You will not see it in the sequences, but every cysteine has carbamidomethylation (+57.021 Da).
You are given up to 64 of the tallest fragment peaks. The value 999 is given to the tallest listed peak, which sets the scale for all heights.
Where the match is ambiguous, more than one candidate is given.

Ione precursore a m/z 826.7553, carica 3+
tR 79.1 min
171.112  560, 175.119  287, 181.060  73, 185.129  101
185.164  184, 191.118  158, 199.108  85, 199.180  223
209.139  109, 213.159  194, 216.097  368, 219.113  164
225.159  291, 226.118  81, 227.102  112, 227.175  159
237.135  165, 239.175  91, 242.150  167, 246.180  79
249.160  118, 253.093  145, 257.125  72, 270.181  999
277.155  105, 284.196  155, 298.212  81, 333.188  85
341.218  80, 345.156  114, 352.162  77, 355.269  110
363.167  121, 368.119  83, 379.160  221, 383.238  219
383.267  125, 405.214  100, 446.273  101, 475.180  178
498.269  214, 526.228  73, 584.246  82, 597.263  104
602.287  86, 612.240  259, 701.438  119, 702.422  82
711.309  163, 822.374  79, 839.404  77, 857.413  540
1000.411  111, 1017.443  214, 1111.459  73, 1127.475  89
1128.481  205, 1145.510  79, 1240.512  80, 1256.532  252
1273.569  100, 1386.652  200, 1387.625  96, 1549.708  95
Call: GLVLIAFSQYLQQCPFDDHVK (prob. 0.99)
Modifications: only the fixed ones
Chemical formula: C114H172N28O32S
Calculated mass: 2477.2413 Da
Precursor mass error: +1.1 ppm
Explained intensity: 55%
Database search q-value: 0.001
From protein: Albumin (ALB, A0A6I9IHM8)
Observed mass: 2477.244 Da
Order not shown by the fragments: G1-L2, I5-S8, P15-D17, V20-K21
Interpreted peaks:
mz,ion
270.181,b(3)
171.112,b(2)
857.413,y(7)
612.240,internal PFDDH
1256.532,y(10)-17
379.160,internal SQY
383.238,y(3)
498.269,y(4)
1017.443,y(8)
1128.481,y(9)-17
1386.652,y(11)
475.180,internal PFDD
711.309,internal PFDDHV
383.267,b(4)
363.167,internal FSQ
345.156,internal FSQ-18
1000.411,y(8)-17
355.269,a(4)
405.214,internal QYL
1273.569,y(10)
1549.708,y(12)
1127.475,y(9)-18
368.119,internal DDH
298.212,internal LIA
246.180,y(2)
1145.510,y(9)
352.162,internal DHV
839.404,y(13)(2+)
526.228,internal FSQY

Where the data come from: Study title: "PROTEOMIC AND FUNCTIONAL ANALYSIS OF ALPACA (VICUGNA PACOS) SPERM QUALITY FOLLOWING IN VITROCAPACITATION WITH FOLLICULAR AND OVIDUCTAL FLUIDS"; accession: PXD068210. The material is from Vicugna pacos. Sample conditions: material: follicular fluid; time: preovulatory (7-9 mm follicles). Proteolysis was carried out with trypsin. Note that the data were acquired on Q Exactive with HCD fragmentation.